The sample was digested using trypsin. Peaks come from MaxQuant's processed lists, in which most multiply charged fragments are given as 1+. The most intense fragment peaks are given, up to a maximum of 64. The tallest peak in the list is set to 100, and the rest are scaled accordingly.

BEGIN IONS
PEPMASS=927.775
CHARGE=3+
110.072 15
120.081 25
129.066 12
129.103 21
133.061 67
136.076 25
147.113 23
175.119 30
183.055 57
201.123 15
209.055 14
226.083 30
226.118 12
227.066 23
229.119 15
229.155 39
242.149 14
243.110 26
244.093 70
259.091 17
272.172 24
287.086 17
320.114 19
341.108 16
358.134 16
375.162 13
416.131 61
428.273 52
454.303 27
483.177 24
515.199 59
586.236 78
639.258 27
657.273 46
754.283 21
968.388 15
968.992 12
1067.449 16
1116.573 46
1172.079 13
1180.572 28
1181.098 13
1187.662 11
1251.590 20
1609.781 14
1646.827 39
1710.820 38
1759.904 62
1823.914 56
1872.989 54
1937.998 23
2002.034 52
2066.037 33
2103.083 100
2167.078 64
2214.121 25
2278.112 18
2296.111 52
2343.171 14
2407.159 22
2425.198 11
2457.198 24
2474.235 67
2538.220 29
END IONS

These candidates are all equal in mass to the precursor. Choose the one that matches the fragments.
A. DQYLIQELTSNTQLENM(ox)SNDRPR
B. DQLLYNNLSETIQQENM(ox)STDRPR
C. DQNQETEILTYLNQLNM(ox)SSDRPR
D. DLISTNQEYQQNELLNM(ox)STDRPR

DQNQETEILTYLNQLNM(ox)SSDRPR (C). Totals of matched b and y ions: 5 for A, 5 for B, 13 for C and 4 for D.

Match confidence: 99%
Labelled peaks:
- immonium Y, 136.076
- y1, 175.119
- b2-H2O, 226.083
- b2-NH3, 227.066
- b2, 244.093
- y2, 272.172
- b3-NH3, 341.108
- b3, 358.134
- y3, 428.273
- y16^2, 968.992
- y13, 1609.781
- y14-CH4SO, 1646.827
- y14, 1710.820
- y15-CH4SO, 1759.904
- y15, 1823.914
- y16-CH4SO, 1872.989
- y17-CH4SO, 2002.034
- y17, 2066.037
- y18-CH4SO, 2103.083
- y18, 2167.078
- y19-H2O, 2278.112
- y19, 2296.111
- y20-NH3, 2407.159
- y21-CH4SO, 2474.235
- y21, 2538.220